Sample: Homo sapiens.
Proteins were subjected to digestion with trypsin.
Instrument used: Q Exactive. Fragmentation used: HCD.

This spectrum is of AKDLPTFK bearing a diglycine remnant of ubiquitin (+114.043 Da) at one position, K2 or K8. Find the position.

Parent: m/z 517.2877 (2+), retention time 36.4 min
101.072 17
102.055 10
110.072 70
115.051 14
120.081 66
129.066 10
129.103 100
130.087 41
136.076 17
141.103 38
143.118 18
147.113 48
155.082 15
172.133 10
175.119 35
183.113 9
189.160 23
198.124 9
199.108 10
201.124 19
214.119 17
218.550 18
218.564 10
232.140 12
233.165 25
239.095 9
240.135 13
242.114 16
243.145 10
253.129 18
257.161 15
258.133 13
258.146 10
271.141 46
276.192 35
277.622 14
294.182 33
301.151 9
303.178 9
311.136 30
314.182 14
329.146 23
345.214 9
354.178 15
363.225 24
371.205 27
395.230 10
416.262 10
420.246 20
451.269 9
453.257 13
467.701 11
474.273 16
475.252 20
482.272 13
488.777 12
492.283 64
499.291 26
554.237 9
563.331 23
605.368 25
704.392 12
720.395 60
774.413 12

Assigned site K2: AK[+114.0429]DLPTFK. The ion evidence from y1 at 147.113, y4 at 492.283 and y6 at 720.395 matches a modified K2 and not a modification on K8.

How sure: very strong
Assigned peaks: y1 +K = 147.113, y2 +F = 294.182, y3 +T = 395.230, y4 +P = 492.283, y5 +L = 605.368, y6 +D = 720.395, b2 +AK[+114.0429] = 314.182, y1-H2O = 129.103, y1-NH3 = 130.087, y4-H2O = 474.273, y4-NH3 = 475.252, F immonium = 120.081